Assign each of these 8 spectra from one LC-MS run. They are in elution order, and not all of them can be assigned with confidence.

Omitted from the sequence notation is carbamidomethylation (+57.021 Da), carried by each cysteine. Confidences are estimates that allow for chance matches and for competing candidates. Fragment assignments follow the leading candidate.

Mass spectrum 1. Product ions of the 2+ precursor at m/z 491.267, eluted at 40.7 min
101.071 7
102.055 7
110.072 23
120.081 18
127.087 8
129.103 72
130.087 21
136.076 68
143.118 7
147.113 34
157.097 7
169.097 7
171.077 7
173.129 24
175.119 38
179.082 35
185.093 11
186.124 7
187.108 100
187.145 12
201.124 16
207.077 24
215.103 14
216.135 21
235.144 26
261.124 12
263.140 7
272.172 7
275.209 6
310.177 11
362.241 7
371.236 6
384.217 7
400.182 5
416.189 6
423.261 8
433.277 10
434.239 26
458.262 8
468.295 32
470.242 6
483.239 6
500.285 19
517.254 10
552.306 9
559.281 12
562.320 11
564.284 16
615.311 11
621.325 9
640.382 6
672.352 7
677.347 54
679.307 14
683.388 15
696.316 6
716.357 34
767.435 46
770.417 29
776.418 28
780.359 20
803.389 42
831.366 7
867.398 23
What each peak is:
imm. E: 102.055
y1-H2O: 129.103
y1-NH3: 130.087
imm. Y: 136.076
y1: 147.113
b2-H2O: 169.097
b2: 187.108
y2: 310.177
y3: 423.261
b6: 672.352
Leading candidate: VSDEKIYK
Confidence: very low, 35%
Alternatives: DRMRLYK (very low, 5%)
More than one sequence is compatible with the scan.

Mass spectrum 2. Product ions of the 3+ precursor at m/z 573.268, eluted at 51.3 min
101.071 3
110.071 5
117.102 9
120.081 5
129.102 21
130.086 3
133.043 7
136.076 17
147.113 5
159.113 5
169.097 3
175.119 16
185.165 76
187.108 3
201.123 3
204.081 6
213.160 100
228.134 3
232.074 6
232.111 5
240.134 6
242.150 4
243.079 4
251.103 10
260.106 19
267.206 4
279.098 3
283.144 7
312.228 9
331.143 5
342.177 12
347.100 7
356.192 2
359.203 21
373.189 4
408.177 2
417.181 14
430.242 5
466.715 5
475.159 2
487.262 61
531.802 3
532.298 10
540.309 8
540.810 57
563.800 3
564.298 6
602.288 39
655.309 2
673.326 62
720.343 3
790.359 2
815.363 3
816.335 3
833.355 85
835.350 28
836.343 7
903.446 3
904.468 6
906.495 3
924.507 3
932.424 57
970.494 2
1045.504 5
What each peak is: none
Leading candidate: unknown
Several fragments fit a peptide of similar m/z: VLVCADGAPSR, 2+, precursor 572.79. Ions: y1 175.119, b2 213.160, b3 312.228, y3 359.203, y4 430.242, y5 487.262, y6 602.288, y7 673.326, y8 833.355, y9 932.424, y10 1045.504

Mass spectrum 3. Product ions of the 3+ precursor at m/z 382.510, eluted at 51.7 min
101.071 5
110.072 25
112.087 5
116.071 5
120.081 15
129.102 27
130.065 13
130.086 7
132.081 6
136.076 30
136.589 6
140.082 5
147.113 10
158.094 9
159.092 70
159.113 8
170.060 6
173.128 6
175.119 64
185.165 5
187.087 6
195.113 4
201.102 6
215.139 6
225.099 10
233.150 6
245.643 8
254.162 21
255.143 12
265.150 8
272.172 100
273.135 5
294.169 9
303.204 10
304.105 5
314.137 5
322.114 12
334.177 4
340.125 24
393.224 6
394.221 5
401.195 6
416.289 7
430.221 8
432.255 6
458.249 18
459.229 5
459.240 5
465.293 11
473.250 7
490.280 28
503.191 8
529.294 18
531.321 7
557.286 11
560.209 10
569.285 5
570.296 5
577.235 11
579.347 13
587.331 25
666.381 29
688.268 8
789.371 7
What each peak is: none
Leading candidate: not identified

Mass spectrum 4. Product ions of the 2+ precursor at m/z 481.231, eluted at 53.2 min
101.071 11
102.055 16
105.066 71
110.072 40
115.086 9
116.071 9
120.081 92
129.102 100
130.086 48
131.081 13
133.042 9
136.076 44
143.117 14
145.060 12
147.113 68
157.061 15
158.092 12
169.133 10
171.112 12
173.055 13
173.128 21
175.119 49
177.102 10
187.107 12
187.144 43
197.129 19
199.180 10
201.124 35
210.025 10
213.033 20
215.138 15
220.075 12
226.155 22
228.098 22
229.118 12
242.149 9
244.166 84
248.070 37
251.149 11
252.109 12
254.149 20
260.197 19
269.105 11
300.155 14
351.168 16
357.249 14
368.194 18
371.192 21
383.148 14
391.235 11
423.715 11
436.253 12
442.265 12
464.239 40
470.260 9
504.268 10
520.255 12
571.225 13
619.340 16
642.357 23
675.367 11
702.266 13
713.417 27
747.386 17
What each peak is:
imm. H: 110.072
imm. F: 120.081
y1-H2O: 129.102
y1-NH3: 130.086
a2: 145.060
y1: 147.113
b2: 173.055
y2: 260.197
int. NHM: 383.148
y3: 391.235
y7++: 423.715
b5: 571.225
b6: 702.266
Leading candidate: DGFNHMLK
Confidence: moderate, 70%
Alternatives: none

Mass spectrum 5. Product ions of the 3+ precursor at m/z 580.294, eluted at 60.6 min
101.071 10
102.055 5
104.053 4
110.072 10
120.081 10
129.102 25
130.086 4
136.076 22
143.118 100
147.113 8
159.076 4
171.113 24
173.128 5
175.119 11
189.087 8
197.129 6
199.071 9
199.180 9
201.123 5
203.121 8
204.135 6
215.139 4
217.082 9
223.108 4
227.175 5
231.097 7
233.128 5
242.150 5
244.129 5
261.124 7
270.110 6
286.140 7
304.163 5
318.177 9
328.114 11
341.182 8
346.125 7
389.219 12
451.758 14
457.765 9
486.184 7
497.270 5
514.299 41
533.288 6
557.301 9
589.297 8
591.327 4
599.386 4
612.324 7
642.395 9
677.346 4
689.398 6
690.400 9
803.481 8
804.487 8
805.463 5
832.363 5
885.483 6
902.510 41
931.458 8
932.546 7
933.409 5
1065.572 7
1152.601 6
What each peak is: none
Leading candidate: no confident match

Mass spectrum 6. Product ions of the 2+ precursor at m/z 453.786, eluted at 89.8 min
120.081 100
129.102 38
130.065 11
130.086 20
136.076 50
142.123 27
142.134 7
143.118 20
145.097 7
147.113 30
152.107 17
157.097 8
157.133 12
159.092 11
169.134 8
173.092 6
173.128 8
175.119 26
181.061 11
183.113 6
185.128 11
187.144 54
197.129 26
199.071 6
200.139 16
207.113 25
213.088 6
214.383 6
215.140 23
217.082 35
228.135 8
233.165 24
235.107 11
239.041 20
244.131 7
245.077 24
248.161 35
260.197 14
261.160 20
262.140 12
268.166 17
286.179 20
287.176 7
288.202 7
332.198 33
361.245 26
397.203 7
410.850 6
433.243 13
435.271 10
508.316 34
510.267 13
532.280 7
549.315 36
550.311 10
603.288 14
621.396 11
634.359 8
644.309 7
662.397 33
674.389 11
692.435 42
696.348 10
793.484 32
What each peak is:
imm. F: 120.081
y1-H2O: 129.102
y1-NH3: 130.086
y1: 147.113
a2: 187.144
b2-H2O: 197.129
b2: 215.140
y2: 248.161
b3-H2O: 268.166
b3: 286.179
int. AIF: 332.198
y3: 361.245
int. TAIF: 433.243
y4: 508.316
y5: 621.396
y6: 692.435
y7: 793.484
Leading candidate: LTAIFLTK
Confidence: very high, 98%
Alternatives: none

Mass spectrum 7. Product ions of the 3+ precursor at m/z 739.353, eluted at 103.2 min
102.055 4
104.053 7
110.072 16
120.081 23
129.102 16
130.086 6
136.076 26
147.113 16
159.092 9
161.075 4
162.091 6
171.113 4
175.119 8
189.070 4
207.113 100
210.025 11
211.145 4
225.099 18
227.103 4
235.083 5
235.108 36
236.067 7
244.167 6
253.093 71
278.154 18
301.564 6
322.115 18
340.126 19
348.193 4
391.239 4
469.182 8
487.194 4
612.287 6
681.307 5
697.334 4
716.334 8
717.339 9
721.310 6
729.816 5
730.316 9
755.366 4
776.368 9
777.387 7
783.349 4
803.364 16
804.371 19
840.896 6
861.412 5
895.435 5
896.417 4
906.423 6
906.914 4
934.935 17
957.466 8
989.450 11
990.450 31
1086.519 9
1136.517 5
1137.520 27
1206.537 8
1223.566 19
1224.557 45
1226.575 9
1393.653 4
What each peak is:
imm. H: 110.072
imm. F: 120.081
y1-H2O: 129.102
y1-NH3: 130.086
imm. Y: 136.076
y1: 147.113
a2: 207.113
b2: 235.108
b3: 348.193
b11++: 681.307
y11++: 697.334
y14++: 906.423
y15++: 934.935
y11: 1393.653
Leading candidate: AYLGDFRNYTCVPFHDLK
Confidence: low, 45%
Alternatives: none

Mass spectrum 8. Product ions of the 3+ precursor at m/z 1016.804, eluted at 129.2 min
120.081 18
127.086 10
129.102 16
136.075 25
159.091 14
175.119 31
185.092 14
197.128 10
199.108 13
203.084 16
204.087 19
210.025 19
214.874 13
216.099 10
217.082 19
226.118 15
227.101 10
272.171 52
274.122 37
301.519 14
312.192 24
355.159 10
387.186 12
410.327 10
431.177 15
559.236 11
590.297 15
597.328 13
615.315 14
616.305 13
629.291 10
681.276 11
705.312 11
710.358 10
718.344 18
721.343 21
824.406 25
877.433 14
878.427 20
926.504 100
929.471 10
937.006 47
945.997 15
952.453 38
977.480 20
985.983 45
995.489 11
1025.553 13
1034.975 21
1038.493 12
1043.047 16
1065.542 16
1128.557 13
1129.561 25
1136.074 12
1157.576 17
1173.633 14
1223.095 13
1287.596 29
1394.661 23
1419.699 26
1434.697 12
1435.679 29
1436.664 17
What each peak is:
imm. Y: 136.075
imm. W: 159.091
y1: 175.119
b2: 203.084
b3: 274.122
int. PEQ: 355.159
b6-H2O: 559.236
y4: 590.297
y11++: 710.358
y6: 824.406
y7: 952.453
y8: 1065.542
y19-H2O++: 1128.557
y11: 1419.699
Leading candidate: AMAMATPTPGHLMSMTPEQLQAYTWQR
Confidence: high, 90%
Alternatives: none

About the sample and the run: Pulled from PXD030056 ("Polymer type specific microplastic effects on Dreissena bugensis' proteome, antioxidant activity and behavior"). Organism(s): Dreissena rostriformis bugensis. Quagga mussels (Dreissena bugensis) were exposed for nine days to microplastic particles of polyamide, polyethylene terephthalate, polystyrene or polylactic acid, or to ground mussel shell as a natural particle control. Behaviour, antioxidant enzyme activity and the digestive gland proteome were compared between exposure groups. Recorded for this sample: material: digestive gland. Peptides were generated by digestion with trypsin. The data come from Q Exactive HF-X.